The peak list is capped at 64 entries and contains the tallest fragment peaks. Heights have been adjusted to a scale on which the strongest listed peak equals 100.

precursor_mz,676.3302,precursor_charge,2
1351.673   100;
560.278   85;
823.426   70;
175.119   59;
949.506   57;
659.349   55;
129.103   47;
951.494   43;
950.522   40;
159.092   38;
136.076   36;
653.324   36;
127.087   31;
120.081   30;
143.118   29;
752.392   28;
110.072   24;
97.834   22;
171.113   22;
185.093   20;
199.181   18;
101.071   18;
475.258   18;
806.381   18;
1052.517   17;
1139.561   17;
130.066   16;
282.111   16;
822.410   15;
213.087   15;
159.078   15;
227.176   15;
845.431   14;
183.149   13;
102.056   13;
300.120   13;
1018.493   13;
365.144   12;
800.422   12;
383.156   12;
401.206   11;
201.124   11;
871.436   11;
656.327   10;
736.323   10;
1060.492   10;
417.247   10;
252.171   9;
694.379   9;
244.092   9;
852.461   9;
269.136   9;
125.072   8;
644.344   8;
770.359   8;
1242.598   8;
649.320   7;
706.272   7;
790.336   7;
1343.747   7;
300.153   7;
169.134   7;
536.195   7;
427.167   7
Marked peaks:
y1+ 175.119
y5+ 653.324
y6+ 752.392
y7+ 823.426
y8+ 951.494
y9+ 1052.517
y10+ 1139.561
b2+ 213.087
b3+ 300.120
b3-H2O+ 282.111
b4-H2O+ 383.156
a2+ 185.093
Q immonium 101.071
Y immonium 136.076
Call: DPSTQAVYSLDR [99%]
PTMs: none
Elemental formula: C57H90N16O22
Calculated mass: 1350.6416 Da
Matched intensity: 29%
Bonds covered: 7 of 11
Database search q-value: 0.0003
Measured neutral mass: 1350.646 Da
Order not shown by the fragments: D1-P2, Y8-D11

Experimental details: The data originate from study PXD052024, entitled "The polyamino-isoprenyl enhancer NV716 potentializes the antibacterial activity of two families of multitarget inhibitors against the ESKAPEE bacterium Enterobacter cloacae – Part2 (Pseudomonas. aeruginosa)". The sample was sourced from Pseudomonas aeruginosa BWHPSA046. The sample: strain: PAO1; material: total cell lysate; extract: streptavidin enrichment of desthiobiotin-clicked proteins. The digest was prepared with trypsin. Measured on Q Exactive Plus. The peak lists were processed by MaxQuant, which moves fragments of known charge to their 1+ m/z.